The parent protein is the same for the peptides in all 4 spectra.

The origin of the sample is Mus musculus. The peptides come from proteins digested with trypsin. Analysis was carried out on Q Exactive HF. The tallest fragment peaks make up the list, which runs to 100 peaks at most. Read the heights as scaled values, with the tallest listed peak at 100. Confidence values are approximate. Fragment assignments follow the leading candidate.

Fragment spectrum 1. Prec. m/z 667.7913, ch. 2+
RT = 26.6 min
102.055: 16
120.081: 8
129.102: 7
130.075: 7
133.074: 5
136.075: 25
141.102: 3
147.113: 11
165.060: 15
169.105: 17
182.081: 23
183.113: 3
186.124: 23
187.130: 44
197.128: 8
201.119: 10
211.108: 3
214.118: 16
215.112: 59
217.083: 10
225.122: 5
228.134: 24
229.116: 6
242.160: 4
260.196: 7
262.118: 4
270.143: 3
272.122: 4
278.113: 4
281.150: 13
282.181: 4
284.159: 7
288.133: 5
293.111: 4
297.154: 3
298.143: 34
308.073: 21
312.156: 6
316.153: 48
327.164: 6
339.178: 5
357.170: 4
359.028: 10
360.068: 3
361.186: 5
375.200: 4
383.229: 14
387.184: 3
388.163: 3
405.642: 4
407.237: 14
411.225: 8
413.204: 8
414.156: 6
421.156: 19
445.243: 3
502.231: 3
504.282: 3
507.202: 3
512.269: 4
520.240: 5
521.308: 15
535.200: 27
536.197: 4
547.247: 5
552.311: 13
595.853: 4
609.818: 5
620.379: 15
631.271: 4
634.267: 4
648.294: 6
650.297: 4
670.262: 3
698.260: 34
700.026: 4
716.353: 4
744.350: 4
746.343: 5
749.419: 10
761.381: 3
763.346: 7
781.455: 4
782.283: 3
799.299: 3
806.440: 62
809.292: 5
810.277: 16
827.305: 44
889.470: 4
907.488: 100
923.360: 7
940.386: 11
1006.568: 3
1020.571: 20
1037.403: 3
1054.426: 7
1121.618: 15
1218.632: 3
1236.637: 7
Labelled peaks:
y1 +Y 182.081
y2 +V 281.150
b2 +M[Oxidation]C[Carbamidomethyl] 308.073
b3 +L 421.156
b4 +N 535.200
b5 +Y 698.260
b6 +E 827.305
b7 +I 940.386
b8 +N 1054.426
b5-64 634.267
b6-18 809.292
b6-17 810.277
b7-17 923.360
b8-17 1037.403
a4 507.202
internal C[Carbamidomethyl]LN 388.163
internal LNYE 520.240
imm. E 102.055
imm. Y 136.075
Assignment: M[Oxidation]C[Carbamidomethyl]LNYEINVY
Probability correct: 99%

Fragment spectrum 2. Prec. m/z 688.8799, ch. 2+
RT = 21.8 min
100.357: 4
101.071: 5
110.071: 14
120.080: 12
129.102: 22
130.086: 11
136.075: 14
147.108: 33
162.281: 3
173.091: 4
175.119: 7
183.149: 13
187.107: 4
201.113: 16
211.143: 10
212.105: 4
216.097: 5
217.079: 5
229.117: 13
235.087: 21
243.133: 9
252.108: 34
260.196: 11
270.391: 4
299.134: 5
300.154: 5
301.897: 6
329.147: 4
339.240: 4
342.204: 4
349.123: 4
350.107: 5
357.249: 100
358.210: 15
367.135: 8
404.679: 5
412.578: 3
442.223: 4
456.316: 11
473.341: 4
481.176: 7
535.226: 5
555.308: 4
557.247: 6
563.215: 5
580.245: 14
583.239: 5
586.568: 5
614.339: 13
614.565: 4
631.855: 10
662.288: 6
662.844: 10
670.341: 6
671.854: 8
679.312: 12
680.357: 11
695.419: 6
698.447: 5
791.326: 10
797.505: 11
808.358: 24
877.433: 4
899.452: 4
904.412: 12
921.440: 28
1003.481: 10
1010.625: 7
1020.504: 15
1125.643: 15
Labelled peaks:
y2 +LK 260.196
y3 +P 357.249
y4 +V 456.316
y6 +EI 698.447
y7 +V 797.505
y9 +NV 1010.625
y10 +D 1125.643
y11^2 +H 631.855
b2 +NH 252.108
b3 +D 367.135
b4 +N 481.176
b5 +V 580.245
b6 +V 679.312
b7 +E 808.358
b7^2 404.679
b8 +I 921.440
b9 +V 1020.504
y1-18 129.102
y1-17 130.086
y3-18 339.240
b3-18 349.123
b3-17 350.107
b5-17 563.215
b6-17 662.288
b7-17 791.326
b8-17 904.412
b9-17 1003.481
parent-17^2 680.357
internal PL-28 183.149
internal PL 211.143
internal VE 229.117
internal EI 243.133
internal DNV 329.147
imm. H 110.071
Assignment: NHDNVVEIVPLK
Probability correct: 99%

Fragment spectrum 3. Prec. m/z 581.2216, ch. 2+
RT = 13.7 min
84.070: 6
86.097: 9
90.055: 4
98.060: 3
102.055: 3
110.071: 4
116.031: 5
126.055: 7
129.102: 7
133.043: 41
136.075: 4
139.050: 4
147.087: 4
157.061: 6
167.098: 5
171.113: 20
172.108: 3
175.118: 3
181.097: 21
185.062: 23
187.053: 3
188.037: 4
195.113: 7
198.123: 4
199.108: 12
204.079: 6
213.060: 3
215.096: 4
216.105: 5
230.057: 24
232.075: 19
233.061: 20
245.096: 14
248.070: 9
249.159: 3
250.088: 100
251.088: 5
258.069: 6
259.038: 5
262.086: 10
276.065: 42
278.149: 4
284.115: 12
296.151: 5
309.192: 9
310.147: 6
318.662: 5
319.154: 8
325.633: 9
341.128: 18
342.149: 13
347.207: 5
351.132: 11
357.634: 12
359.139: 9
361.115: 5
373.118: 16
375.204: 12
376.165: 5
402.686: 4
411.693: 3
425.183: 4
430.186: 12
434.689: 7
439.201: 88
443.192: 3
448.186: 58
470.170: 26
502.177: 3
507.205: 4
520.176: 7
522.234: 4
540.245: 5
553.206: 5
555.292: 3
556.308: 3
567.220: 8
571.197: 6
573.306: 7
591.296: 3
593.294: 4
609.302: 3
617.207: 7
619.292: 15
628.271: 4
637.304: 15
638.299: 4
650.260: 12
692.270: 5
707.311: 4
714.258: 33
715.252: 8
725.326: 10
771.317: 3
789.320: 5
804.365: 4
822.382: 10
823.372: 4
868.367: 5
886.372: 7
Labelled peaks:
y1 +A 90.055
y2 +C[Carbamidomethyl] 250.088
y3 +T 351.132
y4 +P 448.186
y6 +PM[Oxidation] 692.270
y7 +P 789.320
y8 +P 886.372
b2 +C[Carbamidomethyl]D 276.065
b3 +P 373.118
b4 +P 470.170
b5 +P 567.220
b6 +M[Oxidation] 714.258
y2-18 232.075
y6-64 628.271
y7-64 725.326
y7-18 771.317
y8-64 822.382
y8-18 868.367
b6-64 650.260
a1 133.043
a2 248.070
internal PTC[Carbamidomethyl]-18 341.128
internal PPM[Oxidation] 342.149
internal PTC[Carbamidomethyl] 359.139
internal PPPM[Oxidation] 439.201
internal PM[Oxidation]PT 443.192
internal PPM[Oxidation]PT 540.245
internal PPPM[Oxidation]PT 637.304
Assignment: C[Carbamidomethyl]DPPPM[Oxidation]PTC[Carbamidomethyl]A
Probability correct: 99%

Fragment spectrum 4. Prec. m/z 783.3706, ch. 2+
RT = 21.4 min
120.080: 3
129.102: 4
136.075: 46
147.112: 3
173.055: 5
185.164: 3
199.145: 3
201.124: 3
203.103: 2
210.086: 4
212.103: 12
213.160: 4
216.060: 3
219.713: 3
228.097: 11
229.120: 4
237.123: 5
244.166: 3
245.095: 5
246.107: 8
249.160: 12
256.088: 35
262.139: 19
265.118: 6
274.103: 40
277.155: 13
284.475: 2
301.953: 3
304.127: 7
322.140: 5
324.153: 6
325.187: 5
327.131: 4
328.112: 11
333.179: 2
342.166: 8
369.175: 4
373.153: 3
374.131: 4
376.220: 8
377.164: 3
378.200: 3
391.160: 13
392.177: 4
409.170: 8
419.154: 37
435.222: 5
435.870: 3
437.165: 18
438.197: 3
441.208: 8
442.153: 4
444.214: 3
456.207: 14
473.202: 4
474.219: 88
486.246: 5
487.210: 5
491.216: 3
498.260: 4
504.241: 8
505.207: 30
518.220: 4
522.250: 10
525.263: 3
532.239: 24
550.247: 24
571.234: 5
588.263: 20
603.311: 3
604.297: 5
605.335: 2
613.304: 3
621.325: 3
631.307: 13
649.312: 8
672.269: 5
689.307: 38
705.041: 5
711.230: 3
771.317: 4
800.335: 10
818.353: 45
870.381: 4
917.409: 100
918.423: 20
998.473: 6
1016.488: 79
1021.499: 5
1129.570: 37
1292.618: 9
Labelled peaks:
y1 +K 147.112
y2 +D 262.139
y3 +D 377.164
y4 +P 474.219
y5 +N 588.263
y6 +T 689.307
y7 +E 818.353
y8 +V 917.409
y9 +V 1016.488
y10 +L 1129.570
y11 +Y 1292.618
b2 +DG 173.055
b3 +T 274.103
b4 +Y 437.165
b5 +L 550.247
b6 +V 649.312
y1-18 129.102
y4-18 456.207
y5-17 571.234
y7-18 800.335
y9-18 998.473
b3-18 256.088
b4-18 419.154
b5-18 532.239
b6-18 631.307
a3 246.107
a4 409.170
a6 621.325
internal LV-28 185.164
internal VV 199.145
internal NP 212.103
internal LV 213.160
internal TY-28 237.123
internal YL-28 249.160
internal TY 265.118
internal YL 277.155
internal GTY-18 304.127
internal GTY 322.140
internal NPD 327.131
internal PDD 328.112
internal YLV 376.220
internal TYL 378.200
internal GTYL 435.222
internal NPDD 442.153
imm. Y 136.075
Assignment: DGTYLVVETNPDDK
Probability correct: 99%

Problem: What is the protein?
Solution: Mucin-2 (Muc2, Q80Z19).